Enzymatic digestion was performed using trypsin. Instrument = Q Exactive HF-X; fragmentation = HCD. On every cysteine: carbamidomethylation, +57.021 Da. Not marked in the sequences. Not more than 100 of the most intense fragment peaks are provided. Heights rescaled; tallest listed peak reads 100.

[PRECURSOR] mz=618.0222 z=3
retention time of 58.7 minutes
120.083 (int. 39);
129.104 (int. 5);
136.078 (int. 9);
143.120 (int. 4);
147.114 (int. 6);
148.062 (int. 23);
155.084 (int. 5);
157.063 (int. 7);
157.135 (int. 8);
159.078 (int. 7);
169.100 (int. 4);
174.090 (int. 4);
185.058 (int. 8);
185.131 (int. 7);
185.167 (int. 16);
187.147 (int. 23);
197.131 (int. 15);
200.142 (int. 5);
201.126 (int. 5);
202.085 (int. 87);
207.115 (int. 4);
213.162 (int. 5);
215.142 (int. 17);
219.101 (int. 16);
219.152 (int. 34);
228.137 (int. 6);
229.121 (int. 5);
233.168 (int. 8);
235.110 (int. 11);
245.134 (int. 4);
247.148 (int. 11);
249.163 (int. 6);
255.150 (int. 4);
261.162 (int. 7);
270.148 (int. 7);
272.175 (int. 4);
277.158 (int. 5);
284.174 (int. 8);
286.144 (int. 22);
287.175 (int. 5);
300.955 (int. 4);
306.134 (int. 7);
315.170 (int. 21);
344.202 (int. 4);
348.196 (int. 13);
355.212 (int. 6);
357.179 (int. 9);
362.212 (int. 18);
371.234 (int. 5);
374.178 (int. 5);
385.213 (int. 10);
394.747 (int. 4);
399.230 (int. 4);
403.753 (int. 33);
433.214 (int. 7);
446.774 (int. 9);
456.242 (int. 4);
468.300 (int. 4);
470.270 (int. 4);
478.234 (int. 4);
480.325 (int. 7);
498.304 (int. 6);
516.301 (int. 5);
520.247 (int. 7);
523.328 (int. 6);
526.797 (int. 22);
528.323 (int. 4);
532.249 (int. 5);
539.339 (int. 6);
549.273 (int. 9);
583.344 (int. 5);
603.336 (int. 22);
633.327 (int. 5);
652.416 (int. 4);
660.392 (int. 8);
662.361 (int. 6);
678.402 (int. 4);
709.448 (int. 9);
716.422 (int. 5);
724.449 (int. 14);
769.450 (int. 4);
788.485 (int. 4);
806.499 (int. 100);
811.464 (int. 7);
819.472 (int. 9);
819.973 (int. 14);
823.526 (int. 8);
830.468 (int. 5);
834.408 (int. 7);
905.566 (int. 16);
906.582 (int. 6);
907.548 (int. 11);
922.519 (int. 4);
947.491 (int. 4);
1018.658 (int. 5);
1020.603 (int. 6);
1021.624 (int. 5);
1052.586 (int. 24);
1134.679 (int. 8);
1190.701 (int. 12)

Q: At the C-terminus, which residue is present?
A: K (lysine).

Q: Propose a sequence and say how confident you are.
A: SNIYAIGDIVPGLALAHK [secure]

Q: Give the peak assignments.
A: 129.104: y1-H2O, 136.078: imm(Y), 147.114: y1, 174.090: a2, 185.058: b2-NH3, 202.085: b2, 284.174: y2, 286.144: int. IGD, 287.175: a3, 315.170: b3, 348.196: int. IYA, 355.212: y3, 357.179: int. AIGD, 385.213: int. GDIV, 399.230: int. IGDI, 403.753: y8²⁺, 468.300: y4, 478.234: b4, 523.328: int. PGLALA, 532.249: b5-NH3, 539.339: y5, 549.273: b5, 652.416: y6, 662.361: b6, 709.448: y7, 769.450: y15²⁺, 806.499: y8, 834.408: b8, 905.566: y9, 947.491: b9, 1018.658: y10, 1190.701: y12
Further peaks fit a co-eluting peptide: VIGVRPDGLLNISLMPR (3+), giving 213.162: b2, 272.175: y2, 516.301: y4, 603.336: y5, 716.422: y6, 830.468: y7, 907.548: b9, 1134.679: b11